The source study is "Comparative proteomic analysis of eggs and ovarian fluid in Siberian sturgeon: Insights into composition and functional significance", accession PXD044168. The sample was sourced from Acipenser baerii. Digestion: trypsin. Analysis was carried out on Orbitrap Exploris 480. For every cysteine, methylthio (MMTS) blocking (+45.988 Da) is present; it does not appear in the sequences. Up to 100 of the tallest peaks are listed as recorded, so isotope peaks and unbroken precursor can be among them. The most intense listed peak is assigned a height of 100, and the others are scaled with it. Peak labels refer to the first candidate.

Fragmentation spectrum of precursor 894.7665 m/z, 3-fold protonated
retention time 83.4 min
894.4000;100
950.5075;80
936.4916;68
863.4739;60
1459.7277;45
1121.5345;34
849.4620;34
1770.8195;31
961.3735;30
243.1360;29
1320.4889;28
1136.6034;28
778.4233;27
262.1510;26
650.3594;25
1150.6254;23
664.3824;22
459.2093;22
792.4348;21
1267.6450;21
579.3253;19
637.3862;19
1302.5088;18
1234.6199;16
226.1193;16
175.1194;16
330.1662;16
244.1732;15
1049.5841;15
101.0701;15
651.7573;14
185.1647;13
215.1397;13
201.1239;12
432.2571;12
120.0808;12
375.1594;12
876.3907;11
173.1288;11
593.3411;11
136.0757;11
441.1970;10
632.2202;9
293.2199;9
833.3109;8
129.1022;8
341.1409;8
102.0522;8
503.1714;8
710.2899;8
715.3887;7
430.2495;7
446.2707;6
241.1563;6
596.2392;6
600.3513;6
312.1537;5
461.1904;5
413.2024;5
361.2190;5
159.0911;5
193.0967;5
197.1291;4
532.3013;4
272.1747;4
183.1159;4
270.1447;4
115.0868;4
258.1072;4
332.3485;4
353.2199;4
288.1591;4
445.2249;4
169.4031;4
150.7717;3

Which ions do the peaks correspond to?
y1 +R (175.1194); y2 +S (262.1510); y4 +AI (446.2707); y5 +F (593.3411); y6 +A (664.3824); y7 +Q (792.4348); y8 +A (863.4739); y9 +S (950.5075); y10²⁺ +L (532.3013); y11 +S (1150.6254); b2 +IE (243.1360); b3 +S (330.1662); b4 +E (459.2093); b7 +PCQ (833.3109); b8 +Q (961.3735); b11 +ETE (1320.4889); b3-H2O (312.1537); b4-H2O (441.1970); b11-H2O (1302.5088); a2 (215.1397); int. LS-CO (173.1288); int. LS (201.1239); int. QE (258.1072); int. PCQQ (503.1714); int. PCQQE (632.2202); imm(Q) (101.0701); imm(F) (120.0808)

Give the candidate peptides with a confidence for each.
IESEPCQQETEVLSLSAQAFAISR
Match confidence: very strong, 99%
Could also be: none in contention

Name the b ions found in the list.
b2, b3, b4, b7, b8 and b11.

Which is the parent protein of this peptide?
Vitellogenin (E1AW13), residues 880 to 903; number of other genes with the same peptide: 1.

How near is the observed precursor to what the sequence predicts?
The calculated m/z comes out at 894.7632, for an error of +3.7 ppm.